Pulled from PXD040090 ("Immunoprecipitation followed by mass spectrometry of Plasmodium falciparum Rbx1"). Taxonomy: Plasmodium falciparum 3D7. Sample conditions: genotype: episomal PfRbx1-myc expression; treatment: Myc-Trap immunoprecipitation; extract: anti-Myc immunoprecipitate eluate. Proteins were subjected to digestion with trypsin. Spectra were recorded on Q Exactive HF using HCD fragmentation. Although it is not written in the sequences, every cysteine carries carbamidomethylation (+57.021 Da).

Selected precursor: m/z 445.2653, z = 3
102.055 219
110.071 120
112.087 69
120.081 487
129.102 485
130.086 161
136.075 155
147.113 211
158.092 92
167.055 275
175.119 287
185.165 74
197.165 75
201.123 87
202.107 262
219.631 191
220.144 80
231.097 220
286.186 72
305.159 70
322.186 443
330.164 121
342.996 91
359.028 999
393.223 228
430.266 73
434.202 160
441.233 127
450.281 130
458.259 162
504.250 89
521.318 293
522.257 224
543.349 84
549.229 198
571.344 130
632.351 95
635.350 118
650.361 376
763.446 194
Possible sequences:
  KTEVILEAFRK - near certain, 99%
PTMs: none | Formula: C61H104N16O17 | Calculated mass: 1332.7765 Da | Precursor mass error: -1.8 ppm | Explained intensity: 43% | Bond coverage: 6 of 10 | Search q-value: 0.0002 | Source protein: RuvB-like helicase (PF3D7_1106000, Q8IIU3) | Organism: Plasmodium falciparum | Stretches of unproven order: K1-V4, F9-R10
Marked peaks:
y1	147.113
y3	450.281
y4	521.318
y5	650.361
y6	763.446
b4	458.259
b5	571.344
y1-H2O	129.102
y1-NH3	130.086
y2-NH3	286.186
y5-H2O	632.351
b4-NH3	441.233
a4	430.266
a5	543.349
int(TEV)	330.164
immonium E	102.055
immonium R-NH3	112.087
immonium F	120.081